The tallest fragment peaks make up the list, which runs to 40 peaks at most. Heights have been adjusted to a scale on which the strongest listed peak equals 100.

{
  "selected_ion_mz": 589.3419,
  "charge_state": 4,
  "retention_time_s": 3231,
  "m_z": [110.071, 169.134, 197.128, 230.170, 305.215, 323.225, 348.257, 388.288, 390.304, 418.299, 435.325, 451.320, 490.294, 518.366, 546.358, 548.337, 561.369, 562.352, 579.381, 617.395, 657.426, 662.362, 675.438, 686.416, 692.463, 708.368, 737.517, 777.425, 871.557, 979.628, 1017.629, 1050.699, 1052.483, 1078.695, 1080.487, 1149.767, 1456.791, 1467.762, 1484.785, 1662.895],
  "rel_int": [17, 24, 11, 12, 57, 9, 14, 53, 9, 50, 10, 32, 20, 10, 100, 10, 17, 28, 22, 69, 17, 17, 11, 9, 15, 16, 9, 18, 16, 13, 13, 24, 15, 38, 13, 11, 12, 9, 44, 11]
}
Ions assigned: no assignments
Candidates, best first: not identified

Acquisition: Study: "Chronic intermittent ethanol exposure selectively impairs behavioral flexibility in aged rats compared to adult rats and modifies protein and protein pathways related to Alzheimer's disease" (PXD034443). The origin of the sample is Rattus norvegicus. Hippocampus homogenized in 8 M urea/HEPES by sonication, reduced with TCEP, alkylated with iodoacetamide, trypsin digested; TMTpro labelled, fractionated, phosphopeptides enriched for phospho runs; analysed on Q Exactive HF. Conditions of this sample: material: hippocampus; time: aged (70 weeks old at start); tmt mix: ethanol gavage and water gavage rats; fraction: 13. The protease used was trypsin. Measurements were performed with Q Exactive HF as the instrument.